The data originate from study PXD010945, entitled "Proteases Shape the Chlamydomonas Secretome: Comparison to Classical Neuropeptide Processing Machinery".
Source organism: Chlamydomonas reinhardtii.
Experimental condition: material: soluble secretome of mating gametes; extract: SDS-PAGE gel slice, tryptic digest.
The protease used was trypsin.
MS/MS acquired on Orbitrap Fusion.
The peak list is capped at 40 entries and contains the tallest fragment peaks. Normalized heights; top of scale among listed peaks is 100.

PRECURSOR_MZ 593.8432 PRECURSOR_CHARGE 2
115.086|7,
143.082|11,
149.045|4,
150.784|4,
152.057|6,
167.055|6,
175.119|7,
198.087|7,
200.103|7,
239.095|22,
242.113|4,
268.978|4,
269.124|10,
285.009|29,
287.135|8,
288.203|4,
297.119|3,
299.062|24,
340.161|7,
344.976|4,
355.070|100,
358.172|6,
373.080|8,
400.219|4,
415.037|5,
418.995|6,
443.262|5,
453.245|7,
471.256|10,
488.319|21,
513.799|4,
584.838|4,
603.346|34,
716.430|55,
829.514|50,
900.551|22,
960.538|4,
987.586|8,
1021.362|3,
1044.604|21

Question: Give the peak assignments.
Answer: 115.086 -> a(2); 143.082 -> b(2); 175.119 -> y(1); 200.103 -> b(3); 269.124 -> b(4)-H2O; 287.135 -> b(4); 288.203 -> y(2); 340.161 -> b(5)-H2O; 358.172 -> b(5); 443.262 -> a(6); 453.245 -> b(6)-H2O; 471.256 -> b(6); 488.319 -> y(4); 513.799 -> y(10)-H2O++; 584.838 -> parent-H2O++; 603.346 -> y(5); 716.430 -> y(6); 829.514 -> y(7); 900.551 -> y(8); 987.586 -> y(9); 1044.604 -> y(10)

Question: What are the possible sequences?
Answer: AAGSALLDSLIR
Confidence in the match: near certain, 99%
Other candidates: none

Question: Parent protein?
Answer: Uncharacterized protein (CHLRE_13g602450v5, A0A2K3D196), residues 169 to 180.